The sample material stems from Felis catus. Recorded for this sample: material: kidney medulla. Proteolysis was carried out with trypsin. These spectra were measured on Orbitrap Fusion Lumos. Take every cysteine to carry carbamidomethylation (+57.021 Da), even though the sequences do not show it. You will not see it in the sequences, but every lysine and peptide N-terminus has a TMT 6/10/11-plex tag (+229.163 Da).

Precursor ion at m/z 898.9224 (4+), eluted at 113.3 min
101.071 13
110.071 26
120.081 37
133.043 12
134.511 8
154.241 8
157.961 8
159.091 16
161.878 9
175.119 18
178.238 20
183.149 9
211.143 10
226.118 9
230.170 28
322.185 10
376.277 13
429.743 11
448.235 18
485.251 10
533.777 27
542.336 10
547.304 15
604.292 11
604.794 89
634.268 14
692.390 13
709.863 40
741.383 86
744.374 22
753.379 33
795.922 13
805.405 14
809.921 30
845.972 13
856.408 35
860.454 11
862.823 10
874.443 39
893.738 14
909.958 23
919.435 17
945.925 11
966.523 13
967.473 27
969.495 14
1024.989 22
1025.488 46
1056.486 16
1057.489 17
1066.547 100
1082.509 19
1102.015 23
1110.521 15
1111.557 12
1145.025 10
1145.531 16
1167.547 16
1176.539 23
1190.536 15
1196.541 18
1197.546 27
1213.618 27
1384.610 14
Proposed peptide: CEDCGKPLSIEADDNGCFPLDGHVLCR (confident, 99%)
Mods: only the fixed ones | Monoisotopic mass: 3591.6620 Da | Precursor error: -0.4 ppm | Share of listed intensity explained: 66% | Bonds covered: 19 of 26 | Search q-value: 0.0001 | Source protein: Zyxin (ZYX, A0ABI7YCF8) | Position in protein: 878-904 | Protein's organism: Felis catus | Precursor neutral mass: 3591.660 Da
Matched peaks:
- immonium H, 110.071
- immonium F, 120.081
- immonium C(cam), 133.043
- y1, 175.119
- internal-PL-CO, 183.149
- internal-PL, 211.143
- tag ion, 230.170
- y3, 448.235
- y8^2, 485.251
- y9^2, 533.777
- y4, 547.304
- b6^2, 604.794
- b3, 634.268
- b8^2, 709.863
- y6, 741.383
- b9-H2O^2, 744.374
- b9^2, 753.379
- b10^2, 809.921
- y7, 856.408
- b11^2, 874.443
- b12^2, 909.958
- b13^2, 967.473
- y8, 969.495
- b14^2, 1024.989
- y25^3, 1025.488
- y9, 1066.547
- b16-NH3^2, 1102.015
- b16^2, 1110.521
- b17^2, 1190.536
- y10, 1213.618